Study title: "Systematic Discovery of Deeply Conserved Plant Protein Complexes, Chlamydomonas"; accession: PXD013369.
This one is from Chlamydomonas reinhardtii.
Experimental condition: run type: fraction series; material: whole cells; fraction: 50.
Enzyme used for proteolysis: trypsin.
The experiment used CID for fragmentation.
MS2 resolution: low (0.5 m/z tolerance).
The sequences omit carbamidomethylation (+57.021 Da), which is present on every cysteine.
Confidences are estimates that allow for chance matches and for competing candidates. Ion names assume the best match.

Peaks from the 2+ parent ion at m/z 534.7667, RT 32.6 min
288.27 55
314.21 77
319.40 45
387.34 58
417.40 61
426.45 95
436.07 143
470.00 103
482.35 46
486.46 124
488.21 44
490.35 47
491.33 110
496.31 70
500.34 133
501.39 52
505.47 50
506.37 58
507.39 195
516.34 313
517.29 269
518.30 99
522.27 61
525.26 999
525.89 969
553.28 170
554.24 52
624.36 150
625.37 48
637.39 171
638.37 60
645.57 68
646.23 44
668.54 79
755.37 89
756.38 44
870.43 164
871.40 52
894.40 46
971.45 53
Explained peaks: 288.27 [y2] | 314.21 [b3] | 436.07 [y8²⁺] | 486.46 [y9²⁺] | 488.21 [a5] | 496.31 [y4] | 516.34 [b5] | 525.26 [precursor-H2O²⁺] | 553.28 [y5] | 554.24 [y5 isotope] | 624.36 [y6] | 625.37 [y6 isotope] | 755.37 [y7] | 756.38 [y7 isotope] | 870.43 [y8] | 871.40 [y8 isotope] | 894.40 [b9] | 971.45 [y9]
Putative IDs:
  PTDMAGHALR [0.99]
Mods: none
Calculated mass: 1067.5182 Da
Backbone bonds with an ion: 8 of 9
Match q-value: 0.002
Protein: NADPH:adrenodoxin oxidoreductase, mitochondrial (CHLRE_13g562550v5, A0A2K3CZ17)
Organism: Chlamydomonas reinhardtii
Measured neutral mass: 1067.519 Da
Specificity: one end was not made by the enzyme